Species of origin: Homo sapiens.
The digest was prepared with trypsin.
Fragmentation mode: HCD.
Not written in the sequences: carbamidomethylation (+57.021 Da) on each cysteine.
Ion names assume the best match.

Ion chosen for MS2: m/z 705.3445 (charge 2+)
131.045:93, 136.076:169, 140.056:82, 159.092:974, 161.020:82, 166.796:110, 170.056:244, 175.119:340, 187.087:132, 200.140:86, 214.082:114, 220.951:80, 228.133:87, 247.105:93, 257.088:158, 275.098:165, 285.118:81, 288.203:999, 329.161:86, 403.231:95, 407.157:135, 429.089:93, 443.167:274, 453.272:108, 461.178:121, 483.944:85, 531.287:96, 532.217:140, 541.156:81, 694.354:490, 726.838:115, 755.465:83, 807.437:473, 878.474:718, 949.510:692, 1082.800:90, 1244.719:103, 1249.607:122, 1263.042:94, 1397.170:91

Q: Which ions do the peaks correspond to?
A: 175.12 [y(1)], 288.20 [y(2)], 403.23 [y(3)], 531.29 [y(4)], 694.35 [y(5)], 807.44 [y(6)], 878.47 [y(7)], 949.51 [y(8)], 131.05 [b(1)], 275.10 [b(3)], 461.18 [b(4)], 532.22 [b(5)], 170.06 [b(2)-H2O], 257.09 [b(3)-H2O], 443.17 [b(4)-H2O], 247.11 [a(3)], 329.16 [internal WAA], 407.16 [internal YQD], 136.08 [imm(Y)], 159.09 [imm(W)]

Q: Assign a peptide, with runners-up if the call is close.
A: (carb)-SGSWAAIYQDIR [secure]

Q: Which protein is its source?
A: Tyrosine-protein phosphatase non-receptor type 1 (PTPN1, P18031), residues 13 to 24.

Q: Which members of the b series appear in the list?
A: b1, b3, b4 and b5.

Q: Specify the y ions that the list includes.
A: y1, y2, y3, y4, y5, y6, y7 and y8.

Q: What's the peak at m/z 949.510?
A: m/z 949.510 is due to y(8), that is, the last 8 residues (AAIYQDIR), charge 1+.